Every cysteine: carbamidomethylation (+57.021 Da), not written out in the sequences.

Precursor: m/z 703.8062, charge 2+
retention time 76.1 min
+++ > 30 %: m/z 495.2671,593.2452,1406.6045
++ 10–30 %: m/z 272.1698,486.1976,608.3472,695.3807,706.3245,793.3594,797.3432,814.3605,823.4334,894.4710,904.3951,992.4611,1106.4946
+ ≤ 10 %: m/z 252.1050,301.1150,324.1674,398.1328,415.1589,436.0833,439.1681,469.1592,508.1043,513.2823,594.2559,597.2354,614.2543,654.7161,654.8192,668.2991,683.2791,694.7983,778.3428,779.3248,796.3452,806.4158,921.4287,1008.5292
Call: DGQNAQSLPGS(+79.97)PR (confidence 0.99)
Modified residues: phosphorylation on S11 | Formula: C53H88N19O24P | Theoretical neutral mass: 1405.5987 Da | Mass error: -0.6 ppm | Stretches of unproven order: D1-Q3, P9-G10, P12-R13
Assignments:
| m/z | ion |
|---|---|
| 272.1698 | y2+ |
| 301.1150 | b3+ |
| 398.1328 | b4-NH3+ |
| 415.1589 | b4+ |
| 439.1681 | y3+ |
| 469.1592 | b5-NH3+ |
| 486.1976 | b5+ |
| 495.2671 | y5-H3PO4+ |
| 593.2452 | y5+ |
| 597.2354 | b6-NH3+ |
| 608.3472 | y6-H3PO4+ |
| 614.2543 | b6+ |
| 654.8192 | prec-H3PO4++ |
| 683.2791 | b7-H2O+ |
| 694.7983 | prec-H2O++ |
| 695.3807 | y7-H3PO4+ |
| 706.3245 | y6+ |
| 793.3594 | y7+ |
| 796.3452 | b8-H2O+ |
| 797.3432 | b8-NH3+ |
| 814.3605 | b8+ |
| 823.4334 | y8-H3PO4+ |
| 894.4710 | y9-H3PO4+ |
| 904.3951 | y8-NH3+ |
| 921.4287 | y8+ |
| 992.4611 | y9+ |
| 1008.5292 | y10-H3PO4+ |
| 1106.4946 | y10+ |
| 1406.6045 | prec+ |

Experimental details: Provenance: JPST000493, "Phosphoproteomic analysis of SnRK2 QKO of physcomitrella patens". The sample: organism: Physcomitrella patens. Digestion of the proteins employed trypsin. Mass spectrometer: TripleTOF 5600.